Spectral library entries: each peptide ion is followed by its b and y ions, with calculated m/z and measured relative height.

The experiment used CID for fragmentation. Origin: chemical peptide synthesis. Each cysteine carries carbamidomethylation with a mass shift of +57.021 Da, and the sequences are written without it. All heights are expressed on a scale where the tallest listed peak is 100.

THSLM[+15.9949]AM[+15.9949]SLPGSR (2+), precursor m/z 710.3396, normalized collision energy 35
239.114	29	b2
262.151	1	y2
319.172	2	y3
326.146	6	b3
329.155	1	b6^2+
382.192	1	y7^2+
416.225	100	y4
439.230	7	b4
529.309	9	y5
586.265	14	b5
591.286	2	y11^2+
616.341	21	y6
623.284	3	b12^2+
657.302	15	b6
659.816	14	y12^2+
763.377	14	y7
804.338	9	b7
834.414	17	y8
891.370	10	b8
981.449	21	y9
1004.454	69	b9
1094.533	25	y10
1101.507	3	b10
1158.528	2	b11
1181.565	84	y11
1245.560	6	b12

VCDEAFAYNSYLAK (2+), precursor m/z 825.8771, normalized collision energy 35
260.106	4	b2
331.234	4	y3
375.133	8	b3
494.297	9	y4
504.176	11	b4
574.293	2	y10^2+
575.213	19	b5
581.329	11	y5
638.814	1	y11^2+
695.372	39	y6
696.328	7	y12^2+
722.281	25	b6
776.343	11	y13^2+
793.319	24	b7
858.436	65	y7
929.473	100	y8
956.382	18	b8
1070.425	3	b9
1076.541	95	y9
1147.578	45	y10
1157.457	4	b10
1276.621	15	y11
1320.520	6	b11
1391.648	38	y12
1433.604	9	b12
1504.641	9	b13
1551.678	1	y13

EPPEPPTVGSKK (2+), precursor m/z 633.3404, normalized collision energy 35
227.103	16	b2
275.208	1	y2
310.192	3	y6^2+
324.155	1	b3
362.240	1	y3
407.245	30	y8^2+
419.261	2	y4
453.198	4	b4
518.330	3	y5
520.293	18	y10^2+
550.251	1	b5
560.288	2	b11^2+
568.819	100	y11^2+
619.377	1	y6
647.304	1	b6
716.430	2	y7
748.351	1	b7
813.483	42	y8
847.420	1	b8
904.441	1	b9
942.525	1	y9
991.473	1	b10
1039.578	10	y10
1119.568	3	b11
1136.631	1	y11